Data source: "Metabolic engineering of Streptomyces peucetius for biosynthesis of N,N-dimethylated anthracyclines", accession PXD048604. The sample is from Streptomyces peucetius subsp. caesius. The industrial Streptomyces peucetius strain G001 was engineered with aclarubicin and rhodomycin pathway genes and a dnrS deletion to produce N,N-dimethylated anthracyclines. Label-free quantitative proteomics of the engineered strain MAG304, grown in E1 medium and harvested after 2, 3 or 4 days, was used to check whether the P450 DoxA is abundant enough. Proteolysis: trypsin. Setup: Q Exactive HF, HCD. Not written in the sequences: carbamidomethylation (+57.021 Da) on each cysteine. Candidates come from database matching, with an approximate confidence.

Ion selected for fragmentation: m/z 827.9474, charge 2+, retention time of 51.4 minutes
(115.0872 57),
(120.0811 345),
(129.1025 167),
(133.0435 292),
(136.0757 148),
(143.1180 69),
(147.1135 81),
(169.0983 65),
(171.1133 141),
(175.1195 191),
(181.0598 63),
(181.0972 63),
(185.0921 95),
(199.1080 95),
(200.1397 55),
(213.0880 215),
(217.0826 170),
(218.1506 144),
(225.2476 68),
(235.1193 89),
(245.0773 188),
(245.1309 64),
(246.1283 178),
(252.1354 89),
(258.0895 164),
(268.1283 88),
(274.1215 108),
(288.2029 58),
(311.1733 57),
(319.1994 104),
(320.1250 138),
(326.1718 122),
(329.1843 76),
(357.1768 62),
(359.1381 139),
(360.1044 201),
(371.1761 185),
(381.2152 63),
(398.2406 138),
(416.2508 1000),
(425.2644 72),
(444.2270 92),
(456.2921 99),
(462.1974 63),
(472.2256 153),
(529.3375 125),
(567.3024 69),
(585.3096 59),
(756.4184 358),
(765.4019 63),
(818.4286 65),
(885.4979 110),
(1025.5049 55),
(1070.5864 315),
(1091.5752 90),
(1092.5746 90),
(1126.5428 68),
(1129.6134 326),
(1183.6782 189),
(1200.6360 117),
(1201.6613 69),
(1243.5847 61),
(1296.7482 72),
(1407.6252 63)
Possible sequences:
1) TPCLLGQENLLPTAK: very high, 99%
Mods: only the fixed ones; Share of listed intensity explained: 45%; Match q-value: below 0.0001
Fragment annotation: 129.1025 is y1-18, 133.0435 is Imm-C(cam), 147.1135 is y1, 171.1133 is a2, 181.0972 is b2-18, 199.1080 is b2, 200.1397 is y2-18, 218.1506 is y2, 319.1994 is y3, 357.1768 is ENL internal, 359.1381 is b3, 371.1761 is PCL internal, 398.2406 is y4-18, 416.2508 is y4, 444.2270 is a4, 472.2256 is b4, 529.3375 is y5, 567.3024 is b5-18, 585.3096 is b5, 885.4979 is y8, 1070.5864 is y10, 1126.5428 is b10, 1183.6782 is y11, 1296.7482 is y12